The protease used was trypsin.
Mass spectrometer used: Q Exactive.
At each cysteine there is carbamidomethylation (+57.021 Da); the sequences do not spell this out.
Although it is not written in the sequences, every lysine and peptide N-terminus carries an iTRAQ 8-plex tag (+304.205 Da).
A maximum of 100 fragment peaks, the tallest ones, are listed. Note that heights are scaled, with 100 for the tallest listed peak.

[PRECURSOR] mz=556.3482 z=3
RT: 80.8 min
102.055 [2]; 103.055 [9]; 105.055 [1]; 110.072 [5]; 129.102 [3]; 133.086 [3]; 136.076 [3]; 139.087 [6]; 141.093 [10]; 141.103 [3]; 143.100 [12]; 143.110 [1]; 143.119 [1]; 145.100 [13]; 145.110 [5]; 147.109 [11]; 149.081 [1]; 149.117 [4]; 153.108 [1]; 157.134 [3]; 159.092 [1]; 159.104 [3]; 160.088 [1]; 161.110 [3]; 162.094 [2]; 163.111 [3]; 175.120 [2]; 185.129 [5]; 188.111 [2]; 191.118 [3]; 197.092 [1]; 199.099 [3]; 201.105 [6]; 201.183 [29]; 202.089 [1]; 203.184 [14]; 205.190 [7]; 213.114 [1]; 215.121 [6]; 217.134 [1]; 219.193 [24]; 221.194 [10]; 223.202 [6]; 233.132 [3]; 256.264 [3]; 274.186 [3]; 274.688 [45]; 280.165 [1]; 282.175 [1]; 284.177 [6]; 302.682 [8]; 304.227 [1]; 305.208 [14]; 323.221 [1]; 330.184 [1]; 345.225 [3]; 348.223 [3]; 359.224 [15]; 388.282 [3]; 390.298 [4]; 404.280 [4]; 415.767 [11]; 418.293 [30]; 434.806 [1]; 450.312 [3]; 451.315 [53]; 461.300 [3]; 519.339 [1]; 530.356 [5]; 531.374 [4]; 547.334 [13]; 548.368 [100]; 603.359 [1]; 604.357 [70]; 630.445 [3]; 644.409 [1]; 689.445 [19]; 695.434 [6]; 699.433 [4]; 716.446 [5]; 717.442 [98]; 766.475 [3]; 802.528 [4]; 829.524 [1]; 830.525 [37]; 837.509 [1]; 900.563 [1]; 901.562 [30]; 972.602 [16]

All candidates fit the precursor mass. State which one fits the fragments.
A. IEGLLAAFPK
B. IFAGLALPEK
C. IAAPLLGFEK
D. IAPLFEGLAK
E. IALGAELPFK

Answer: A (IEGLLAAFPK). Matched b and y ions per candidate: 14 for A, 2 for B, 2 for C, 2 for D and 5 for E.

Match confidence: 0.99
Peak identities: 102.055 [imm E] | 157.134 [int. LA-CO] | 185.129 [int. LA] | 274.688 [y2(2+)] | 305.208 [intact tag] | 348.223 [y3(2+)] | 390.298 [a1] | 418.293 [b1] | 451.315 [y1] | 519.339 [a2] | 530.356 [y2-H2O] | 547.334 [b2] | 548.368 [y2] | 604.357 [b3] | 689.445 [a4] | 695.434 [y3] | 699.433 [b4-H2O] | 717.442 [b4] | 766.475 [y4] | 802.528 [a5] | 830.525 [b5] | 837.509 [y5] | 901.562 [b6] | 972.602 [b7]